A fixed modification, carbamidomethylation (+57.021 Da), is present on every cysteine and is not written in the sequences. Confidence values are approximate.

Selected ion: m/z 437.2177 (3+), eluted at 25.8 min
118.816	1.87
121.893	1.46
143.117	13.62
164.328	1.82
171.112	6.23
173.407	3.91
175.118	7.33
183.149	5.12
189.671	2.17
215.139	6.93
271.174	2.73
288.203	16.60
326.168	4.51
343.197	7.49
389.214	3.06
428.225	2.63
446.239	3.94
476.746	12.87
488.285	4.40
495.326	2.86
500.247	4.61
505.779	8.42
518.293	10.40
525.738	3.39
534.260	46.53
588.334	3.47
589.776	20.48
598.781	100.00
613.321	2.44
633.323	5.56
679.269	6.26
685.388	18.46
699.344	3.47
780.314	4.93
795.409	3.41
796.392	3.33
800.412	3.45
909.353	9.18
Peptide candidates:
1) IEDRYDTELR 99%
Elemental formula: C55H88N16O21 | Calculated mass: 1308.6310 Da | Error: +0.2 ppm | Explained intensity: 62% | Bond coverage: 7 of 9 | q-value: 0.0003 | Protein match: Hydrolase (FEAC_13250, A0A0D8FVL9) | Precursor neutral mass: 1308.631 Da | Termini: one end was not made by the enzyme
Annotated peaks: 175.118 is y1; 215.139 is a2; 271.174 is y2-NH3; 288.203 is y2; 476.746 is y7++; 518.293 is y4; 534.260 is y8++; 589.776 is y9-H2O++; 598.781 is y9++; 633.323 is y5

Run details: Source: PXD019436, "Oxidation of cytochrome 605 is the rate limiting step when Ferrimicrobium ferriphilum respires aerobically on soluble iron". Organism: Ferrimicrobium acidiphilum DSM 19497. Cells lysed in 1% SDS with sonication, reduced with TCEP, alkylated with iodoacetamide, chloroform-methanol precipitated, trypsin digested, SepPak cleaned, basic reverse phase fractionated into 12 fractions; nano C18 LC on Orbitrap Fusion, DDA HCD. Conditions of this sample: strain: DSM 19497; material: cells. Peptides were generated by digestion with trypsin. Spectra from Orbitrap Fusion, fragmentation method HCD.